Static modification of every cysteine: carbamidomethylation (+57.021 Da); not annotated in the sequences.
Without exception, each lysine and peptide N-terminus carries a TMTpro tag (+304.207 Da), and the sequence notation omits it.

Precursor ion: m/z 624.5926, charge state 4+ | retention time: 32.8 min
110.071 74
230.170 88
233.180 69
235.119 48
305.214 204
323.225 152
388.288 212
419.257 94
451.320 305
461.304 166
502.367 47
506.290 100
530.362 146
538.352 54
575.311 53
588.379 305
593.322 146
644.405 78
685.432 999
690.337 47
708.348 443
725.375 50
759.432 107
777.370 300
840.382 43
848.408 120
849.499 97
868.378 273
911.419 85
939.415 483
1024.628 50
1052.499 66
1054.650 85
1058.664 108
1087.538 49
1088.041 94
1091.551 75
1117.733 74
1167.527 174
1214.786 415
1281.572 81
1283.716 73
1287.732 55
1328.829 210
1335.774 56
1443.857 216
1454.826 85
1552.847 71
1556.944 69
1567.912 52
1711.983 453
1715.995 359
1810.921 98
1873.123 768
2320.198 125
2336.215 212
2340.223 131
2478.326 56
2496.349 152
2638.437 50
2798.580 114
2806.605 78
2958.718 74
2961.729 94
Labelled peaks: 110.07 -> immonium H, 235.12 -> internal PH, 305.21 -> cleaved tag, 419.26 -> b1, 451.32 -> y1, 502.37 -> internal PK-CO, 506.29 -> b2, 530.36 -> internal PK, 575.31 -> b3-H2O, 588.38 -> y2, 593.32 -> b3, 644.41 -> internal NPK, 685.43 -> y3, 690.34 -> b4-H2O, 708.35 -> b4, 759.43 -> internal DNPK, 840.38 -> a5, 868.38 -> b5, 911.42 -> a6, 939.42 -> b6, 1052.50 -> b7, 1117.73 -> y4, 1167.53 -> b8, 1214.79 -> y5, 1281.57 -> b9, 1328.83 -> y6, 1443.86 -> y7, 1556.94 -> y8, 1810.92 -> b11
Call: NSSDCAIDNPKPHK
Probability: 0.99
Formula: C88[13C]21H178N24[15N]6O33S
Theoretical neutral mass: 2494.3420 Da
Mass error: -0.3 ppm
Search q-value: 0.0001
From protein: Transcriptional regulator ATRX (Atrx, A0A8I6GFB1)
Location: 694-707
Protein's organism: Rattus norvegicus
Neutral mass: 2494.341 Da
Order taken from the database: none

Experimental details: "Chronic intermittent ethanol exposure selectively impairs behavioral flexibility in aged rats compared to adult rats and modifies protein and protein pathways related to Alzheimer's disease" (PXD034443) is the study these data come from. The origin of the sample is Rattus norvegicus. The sample: material: hippocampus; time: aged (70 weeks old at start); tmt mix: ethanol gavage and water gavage rats; fraction: 3. The peptides come from proteins digested with trypsin. Acquired on Q Exactive HF.